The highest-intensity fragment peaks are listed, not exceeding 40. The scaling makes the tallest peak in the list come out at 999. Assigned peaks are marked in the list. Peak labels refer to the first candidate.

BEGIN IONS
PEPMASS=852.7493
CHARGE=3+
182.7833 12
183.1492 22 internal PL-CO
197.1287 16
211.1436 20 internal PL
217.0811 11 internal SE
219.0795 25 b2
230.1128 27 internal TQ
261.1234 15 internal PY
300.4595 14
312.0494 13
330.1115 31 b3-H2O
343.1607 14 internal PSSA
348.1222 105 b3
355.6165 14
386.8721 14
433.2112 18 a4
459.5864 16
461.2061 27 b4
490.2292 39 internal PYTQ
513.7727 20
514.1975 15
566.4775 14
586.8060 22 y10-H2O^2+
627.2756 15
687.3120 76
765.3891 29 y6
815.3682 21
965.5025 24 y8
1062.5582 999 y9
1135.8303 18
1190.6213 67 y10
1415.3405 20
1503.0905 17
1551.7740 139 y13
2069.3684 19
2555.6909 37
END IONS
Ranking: {"MSEITTPSSAPYTQPLSSNEIFR": "90%"}
Mods: none
Elemental formula: C111H174N28O39S
Explained intensity: 82%
Source protein: DNA-directed RNA polymerase III subunit RPC3 (Polr3c, Q9D483)
Protein positions: 272-294
Taxon: Mus musculus
Order taken from the database: M1-S2, T5-A10, P11-T13, L16-S17, S18-R23

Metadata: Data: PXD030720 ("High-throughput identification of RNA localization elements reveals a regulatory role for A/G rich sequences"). This sample is of Mus musculus origin. Experimental condition: material: RNA pull-down eluate from differentiated neuronal cell lysate; extract: desthiobiotinylated RNA affinity purification. Enzyme: trypsin. Which instrument? Q Exactive HF. Processing: isotope clusters collapsed and converted to charge 1; other peaks left as measured.